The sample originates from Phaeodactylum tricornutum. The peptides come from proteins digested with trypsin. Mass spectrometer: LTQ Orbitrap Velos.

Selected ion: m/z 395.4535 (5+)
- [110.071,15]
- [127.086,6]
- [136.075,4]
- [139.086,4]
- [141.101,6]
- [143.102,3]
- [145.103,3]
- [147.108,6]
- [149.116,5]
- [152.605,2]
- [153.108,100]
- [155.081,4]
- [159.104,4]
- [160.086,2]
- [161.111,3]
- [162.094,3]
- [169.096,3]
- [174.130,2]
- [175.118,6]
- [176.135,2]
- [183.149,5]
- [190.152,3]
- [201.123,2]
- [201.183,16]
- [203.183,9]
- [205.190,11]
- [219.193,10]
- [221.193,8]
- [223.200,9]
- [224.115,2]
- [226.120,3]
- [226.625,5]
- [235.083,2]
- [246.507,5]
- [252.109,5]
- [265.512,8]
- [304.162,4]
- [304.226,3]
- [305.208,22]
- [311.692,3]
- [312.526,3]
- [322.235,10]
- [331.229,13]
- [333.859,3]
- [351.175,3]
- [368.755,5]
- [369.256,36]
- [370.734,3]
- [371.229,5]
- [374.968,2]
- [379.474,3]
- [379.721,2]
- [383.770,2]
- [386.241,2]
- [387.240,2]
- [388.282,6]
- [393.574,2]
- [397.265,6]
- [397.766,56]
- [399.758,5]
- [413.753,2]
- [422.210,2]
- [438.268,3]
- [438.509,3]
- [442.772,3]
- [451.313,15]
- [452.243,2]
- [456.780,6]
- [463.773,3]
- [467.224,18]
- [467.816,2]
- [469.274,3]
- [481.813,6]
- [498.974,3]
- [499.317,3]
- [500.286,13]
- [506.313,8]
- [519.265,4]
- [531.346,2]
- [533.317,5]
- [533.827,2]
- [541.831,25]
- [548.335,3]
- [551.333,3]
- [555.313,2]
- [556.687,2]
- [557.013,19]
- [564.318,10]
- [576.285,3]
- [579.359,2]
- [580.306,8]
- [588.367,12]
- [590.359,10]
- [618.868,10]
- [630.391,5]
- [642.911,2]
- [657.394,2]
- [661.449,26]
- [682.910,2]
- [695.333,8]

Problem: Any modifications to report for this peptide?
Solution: Yes, it is modified: an iTRAQ 8-plex tag on the N-terminus, an iTRAQ 8-plex tag on K1 and an iTRAQ 8-plex tag on K10.

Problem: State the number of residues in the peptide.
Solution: Residues: 10.

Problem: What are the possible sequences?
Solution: (itraq8)-K(itraq8)GPAVNHPIK(itraq8)
Match probability: 0.99
Next best: n/a

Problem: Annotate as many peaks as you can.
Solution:
  110.071 immonium H
  305.208 intact tag
  331.229 y3++
  351.175 int. VNH
  369.256 b1++
  397.766 b2++
  399.758 y4++
  422.210 int. AVNH
  438.268 b7+++
  451.313 y1+
  456.780 y5++
  481.813 b4++
  506.313 y6++
  519.265 int. PAVNH
  531.346 b5++
  533.317 y7-NH3++
  541.831 y7++
  579.359 b6-H2O++
  588.367 b6++
  590.359 y8++
  618.868 y9++
  661.449 y3+